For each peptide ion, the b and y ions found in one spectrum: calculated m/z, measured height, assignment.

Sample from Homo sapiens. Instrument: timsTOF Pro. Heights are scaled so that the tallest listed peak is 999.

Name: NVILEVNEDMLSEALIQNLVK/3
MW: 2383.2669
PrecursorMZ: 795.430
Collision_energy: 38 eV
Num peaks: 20
214.1186 999 b2
246.1812 769 y2
327.2027 840 b3
440.2867 761 b4
473.3082 507 y4
569.3293 706 b5
601.3668 516 y5
668.3978 452 b6
714.4509 738 y6
782.4407 325 b7
827.5349 642 y7
898.5720 864 y8
911.4833 159 b8
1026.5103 325 b9
1027.6146 523 y9
1086.0851 484 y19²⁺
1114.6466 674 y10
1157.5507 349 b10
1357.6667 444 b12
1358.7712 238 y12

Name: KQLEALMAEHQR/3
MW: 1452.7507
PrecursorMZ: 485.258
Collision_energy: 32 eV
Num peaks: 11
386.1819 708 y6²⁺
440.2365 347 y3
499.2875 468 b4
569.2791 510 y4
570.3246 78 b5
640.3162 999 y5
640.3268 829 b11²⁺
771.3566 985 y6
884.4407 510 y7
885.4863 276 b8
955.4778 298 y8

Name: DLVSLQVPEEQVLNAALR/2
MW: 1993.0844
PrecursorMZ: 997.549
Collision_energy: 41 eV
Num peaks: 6
415.2187 504 b4
430.2773 403 y4
656.3614 688 b6
755.4298 999 b7
1239.6692 504 y11
1338.7375 201 y12

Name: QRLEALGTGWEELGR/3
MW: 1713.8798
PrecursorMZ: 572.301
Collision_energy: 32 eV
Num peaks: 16
264.1505 856 b4²⁺
299.6690 955 b5²⁺
345.2245 648 y3
435.2456 329 b8²⁺
474.2327 999 y8²⁺
474.2671 714 y4
527.2936 417 b4
598.3307 736 b5
603.3097 867 y5
711.4148 110 b6
768.4363 878 b7
789.3890 670 y6
846.4105 395 y7
926.5054 494 b9
947.4581 296 y8
1004.4796 395 y9

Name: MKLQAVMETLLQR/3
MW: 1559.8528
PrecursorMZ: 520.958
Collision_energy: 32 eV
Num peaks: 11
303.1775 534 y2
373.2268 602 b3
416.2616 579 y3
495.2761 999 y8²⁺
501.2854 778 b4
630.3933 602 y5
671.3909 572 b6
715.4134 404 y12²⁺
759.4359 648 y6
890.4764 359 y7
931.4740 534 b8

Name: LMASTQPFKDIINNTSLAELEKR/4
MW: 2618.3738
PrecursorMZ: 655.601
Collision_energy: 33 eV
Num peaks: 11
245.1318 782 b2
473.2718 273 y8²⁺
580.8171 999 y10²⁺
637.8386 744 y11²⁺
674.3832 707 y5
745.4203 217 y6
808.4361 528 y14²⁺
858.5043 763 y7
876.4284 358 b8
945.5364 698 y8
1046.5841 490 y9

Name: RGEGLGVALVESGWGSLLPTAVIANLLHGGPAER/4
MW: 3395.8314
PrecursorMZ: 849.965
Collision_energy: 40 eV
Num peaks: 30
370.7061 701 b8²⁺
400.1939 472 b4
427.2481 726 b9²⁺
476.7823 677 b10²⁺
513.2780 583 b5
529.2729 509 y5
570.2994 652 b6
586.2944 273 y6
669.3679 472 b7
706.3701 577 b14²⁺
723.3533 379 y7
734.8808 571 b15²⁺
740.4050 999 b8
808.4494 949 y16²⁺
836.4373 397 y8
853.4890 782 b9
864.9914 720 y17²⁺
952.5574 428 b10
965.0494 410 y19²⁺
993.5602 527 y20²⁺
1063.5643 292 y10
1081.6000 211 b11
1115.1106 285 y22²⁺
1134.6014 174 y11
1158.6266 292 y23²⁺
1167.6444 416 b24²⁺
1223.1478 410 y24²⁺
1225.6536 316 b13
1247.6855 453 y12
1615.8915 329 y16

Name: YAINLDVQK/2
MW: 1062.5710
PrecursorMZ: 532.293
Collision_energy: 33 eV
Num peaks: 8
235.1077 874 b2
275.1714 999 y2
348.1918 198 b3
489.2668 389 y4
602.3508 823 y5
716.3937 632 y6
829.4778 566 y7
900.5149 360 y8

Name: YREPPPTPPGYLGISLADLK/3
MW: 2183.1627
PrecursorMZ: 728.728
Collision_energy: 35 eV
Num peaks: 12
260.1969 626 y2
446.2609 664 y4
449.2143 383 b3
469.7402 470 b8²⁺
546.2671 216 b4
559.3450 319 y5
623.8557 999 y12²⁺
646.3770 367 y6
672.3821 335 y13²⁺
813.4197 340 b15²⁺
816.4825 340 y8
841.4203 427 b7

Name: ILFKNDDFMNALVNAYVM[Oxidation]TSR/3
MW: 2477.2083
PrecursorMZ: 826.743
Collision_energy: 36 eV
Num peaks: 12
609.3025 383 y5
655.3159 949 b11²⁺
743.3630 999 y13²⁺
772.3658 545 y6
818.4136 969 b14²⁺
843.4029 272 y7
846.4356 919 b7
853.9322 999 b15²⁺
957.4459 575 y8
993.5040 898 b8
1056.5143 101 y9
1124.5444 696 b9